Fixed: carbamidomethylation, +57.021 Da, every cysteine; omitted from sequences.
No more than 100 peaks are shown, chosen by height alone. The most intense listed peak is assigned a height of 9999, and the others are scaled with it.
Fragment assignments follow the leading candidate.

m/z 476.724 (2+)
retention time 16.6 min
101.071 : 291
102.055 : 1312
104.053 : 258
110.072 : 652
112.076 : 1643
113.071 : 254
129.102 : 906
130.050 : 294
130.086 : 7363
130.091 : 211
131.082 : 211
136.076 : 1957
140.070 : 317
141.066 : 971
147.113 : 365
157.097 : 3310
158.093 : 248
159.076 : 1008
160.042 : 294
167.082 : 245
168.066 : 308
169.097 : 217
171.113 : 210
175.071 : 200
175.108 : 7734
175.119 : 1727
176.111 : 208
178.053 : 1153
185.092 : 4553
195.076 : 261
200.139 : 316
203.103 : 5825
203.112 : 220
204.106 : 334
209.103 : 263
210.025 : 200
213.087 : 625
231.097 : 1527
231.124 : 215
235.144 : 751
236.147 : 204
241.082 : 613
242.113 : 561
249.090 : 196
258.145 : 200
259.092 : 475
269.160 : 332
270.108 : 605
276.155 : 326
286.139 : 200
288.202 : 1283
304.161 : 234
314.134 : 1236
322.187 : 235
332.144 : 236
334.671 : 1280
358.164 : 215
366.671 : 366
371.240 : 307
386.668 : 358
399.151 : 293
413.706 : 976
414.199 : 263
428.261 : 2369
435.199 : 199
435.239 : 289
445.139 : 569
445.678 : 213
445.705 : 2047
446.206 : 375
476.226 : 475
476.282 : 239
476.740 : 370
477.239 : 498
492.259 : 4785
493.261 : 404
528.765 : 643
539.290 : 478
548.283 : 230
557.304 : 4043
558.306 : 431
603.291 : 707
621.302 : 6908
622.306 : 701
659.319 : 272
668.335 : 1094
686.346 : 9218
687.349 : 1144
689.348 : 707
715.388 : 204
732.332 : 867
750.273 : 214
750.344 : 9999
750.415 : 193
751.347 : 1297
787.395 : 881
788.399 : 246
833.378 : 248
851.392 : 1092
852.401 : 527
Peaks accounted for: y6 750.344, y6-CH4SO 686.346, a2 175.108, y5 621.302, b2 203.103, y4 492.259, b2-H2O 185.092, y5-CH4SO 557.304, y4-CH4SO 428.261, y1 175.119, internal TE 231.097, imm(E) 102.055, y6 iso1 751.347, y2 288.202, b3-H2O 314.134, y6-CH4SO iso1 687.349, y7 851.392, y7-CH4SO 787.395, y6-H2O 732.332, y5-H2O 603.291, y5 iso1 622.306, internal TE-H2O 213.087, internal EE-H2O 241.082, y7 iso1 852.401, internal EE 259.092, y5-CH4SO iso1 558.306, y4 iso1 493.261, y6-H2O^2 366.671, b2 iso1 204.106, y3-CH4SO 371.240, y3 435.239, imm(M) 104.053, y7-H2O 833.378, y1-NH3 158.093, y7-CH4SO iso1 788.399, b3 332.144, a2 iso1 176.111
Plausible peptides:
1. TTEEGM(ox)IR (very strong, 99%)
PTMs: oxidation on M6
Molecular formula: C37H65N11O16S
Bonds covered: 7 of 7
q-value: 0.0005
Precursor neutral mass: 951.433 Da
Stretches of unproven order: none

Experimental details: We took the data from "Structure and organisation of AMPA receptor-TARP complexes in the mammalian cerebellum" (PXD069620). The sample material stems from Sus scrofa domesticus. Sample conditions: material: cerebellar synaptosome AMPA receptor complexes; treatment: GluA4 nanobody (Nb74) pull-down. Digestion enzyme: trypsin. Spectra were recorded on Q Exactive Plus using HCD fragmentation.